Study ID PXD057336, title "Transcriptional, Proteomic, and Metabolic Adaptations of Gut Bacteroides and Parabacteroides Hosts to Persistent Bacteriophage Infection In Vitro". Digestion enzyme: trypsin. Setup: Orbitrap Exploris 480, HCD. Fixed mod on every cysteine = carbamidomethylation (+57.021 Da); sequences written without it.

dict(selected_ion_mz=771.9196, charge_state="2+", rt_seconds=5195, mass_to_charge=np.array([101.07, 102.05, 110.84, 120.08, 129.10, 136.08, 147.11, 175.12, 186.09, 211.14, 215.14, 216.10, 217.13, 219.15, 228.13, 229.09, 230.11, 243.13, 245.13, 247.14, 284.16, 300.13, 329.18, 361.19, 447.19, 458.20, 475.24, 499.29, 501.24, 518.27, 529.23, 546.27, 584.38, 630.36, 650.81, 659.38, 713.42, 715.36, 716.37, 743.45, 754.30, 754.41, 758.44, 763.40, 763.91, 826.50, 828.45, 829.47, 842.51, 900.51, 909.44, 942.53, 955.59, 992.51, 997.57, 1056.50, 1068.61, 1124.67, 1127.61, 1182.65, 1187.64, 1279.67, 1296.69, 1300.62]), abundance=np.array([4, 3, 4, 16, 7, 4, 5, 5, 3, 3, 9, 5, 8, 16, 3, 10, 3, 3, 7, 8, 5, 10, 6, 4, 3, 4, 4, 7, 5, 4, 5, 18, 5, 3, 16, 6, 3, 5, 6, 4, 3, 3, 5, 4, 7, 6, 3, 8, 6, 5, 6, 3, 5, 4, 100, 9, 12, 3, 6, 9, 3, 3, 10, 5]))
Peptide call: FVNNAPAAVLELER (0.50); FVNNAPAAVIELER (0.50)
Leucine and isoleucine cannot be told apart here.
Peak labels under the best match: 997.57 is y9, 546.27 is b5, 120.08 is immonium F, 219.15 is a2, 1068.61 is y10, 1296.69 is y12, 300.13 is internal NNA, 229.09 is internal NN, 215.14 is internal LE-CO, 1182.65 is y11, 247.14 is b2, 829.47 is y7, 499.29 is y9²⁺, 659.38 is y5, 529.23 is b5-NH3, 175.12 is y1, 900.51 is y8, 758.44 is y6, 475.24 is b4, 763.40 is precursor-NH3²⁺, 361.19 is b3, 458.20 is b4-NH3, 518.27 is a5, 1279.67 is y12-NH3, 243.13 is internal LE, 186.09 is internal NA, 102.05 is immonium E